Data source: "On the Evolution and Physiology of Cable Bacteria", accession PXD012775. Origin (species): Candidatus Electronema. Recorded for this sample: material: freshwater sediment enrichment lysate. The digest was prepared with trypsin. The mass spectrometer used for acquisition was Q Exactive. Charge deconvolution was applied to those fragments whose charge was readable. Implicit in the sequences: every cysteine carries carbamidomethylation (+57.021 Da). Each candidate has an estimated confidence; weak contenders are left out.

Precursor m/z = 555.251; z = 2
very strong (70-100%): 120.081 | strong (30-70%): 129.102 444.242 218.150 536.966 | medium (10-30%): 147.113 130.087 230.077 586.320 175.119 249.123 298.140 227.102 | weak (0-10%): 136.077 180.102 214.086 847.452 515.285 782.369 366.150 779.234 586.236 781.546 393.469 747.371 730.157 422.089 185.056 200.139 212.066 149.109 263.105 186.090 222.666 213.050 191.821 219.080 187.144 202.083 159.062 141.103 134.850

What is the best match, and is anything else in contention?
DNFM(+15.99)AAPEAK, firm

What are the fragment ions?
147.113: y1
218.150: y2
444.242: y4
515.285: y5
586.320: y6
230.077: b2
129.102: y1-H2O
130.087: y1-NH3
200.139: y2-H2O
212.066: b2-H2O
213.050: b2-NH3
202.083: a2
219.080: internal M(+15.99)A
227.102: internal PE
298.140: internal APE
366.150: internal FM(+15.99)A
120.081: imm. F

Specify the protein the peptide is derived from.
ATP-dependent Clp protease proteolytic subunit (clpP, A0A521FZ71), residues 172 to 181.

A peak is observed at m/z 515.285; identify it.
m/z 515.285 = y5; the last 5 residues (APEAK), charge 1+.

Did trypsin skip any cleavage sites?
None.

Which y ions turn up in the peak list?
y1, y2, y4, y5 and y6.